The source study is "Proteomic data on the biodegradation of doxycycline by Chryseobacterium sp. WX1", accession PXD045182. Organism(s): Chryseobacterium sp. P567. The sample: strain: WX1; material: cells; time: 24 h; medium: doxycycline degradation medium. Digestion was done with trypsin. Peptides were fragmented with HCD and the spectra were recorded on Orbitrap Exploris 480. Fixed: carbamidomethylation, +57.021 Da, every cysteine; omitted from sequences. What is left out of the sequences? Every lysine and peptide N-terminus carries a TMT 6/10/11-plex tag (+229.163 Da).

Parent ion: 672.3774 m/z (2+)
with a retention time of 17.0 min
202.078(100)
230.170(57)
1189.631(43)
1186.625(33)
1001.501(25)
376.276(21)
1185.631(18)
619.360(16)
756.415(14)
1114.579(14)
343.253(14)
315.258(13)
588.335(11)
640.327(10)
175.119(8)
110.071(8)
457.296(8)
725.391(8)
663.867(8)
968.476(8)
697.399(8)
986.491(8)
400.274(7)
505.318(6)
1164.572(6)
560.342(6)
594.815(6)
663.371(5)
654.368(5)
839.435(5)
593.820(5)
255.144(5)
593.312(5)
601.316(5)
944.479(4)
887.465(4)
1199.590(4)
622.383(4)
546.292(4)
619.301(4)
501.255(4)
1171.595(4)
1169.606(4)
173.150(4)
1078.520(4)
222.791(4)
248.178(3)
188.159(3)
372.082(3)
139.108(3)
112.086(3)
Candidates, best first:
1. LGGMHNEK	0.99
Error: -2.3 ppm | Explained intensity: 45% | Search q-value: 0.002 | Peptide ends: one end was not made by the enzyme | Residues whose order the peaks leave open: none
Labelled peaks: 376.276 is y1, 505.318 is y2, 619.360 is y3, 756.415 is y4, 887.465 is y5, 944.479 is y6, 1001.501 is y7, 501.255 is y7^2+, 343.253 is b1, 400.274 is b2, 457.296 is b3, 588.335 is b4, 725.391 is b5, 839.435 is b6, 968.476 is b7, 315.258 is a1, 560.342 is a4, 697.399 is a5, 663.371 is precursor-18^2+, 663.867 is precursor-17^2+, 110.071 is imm H, 230.170 is intact tag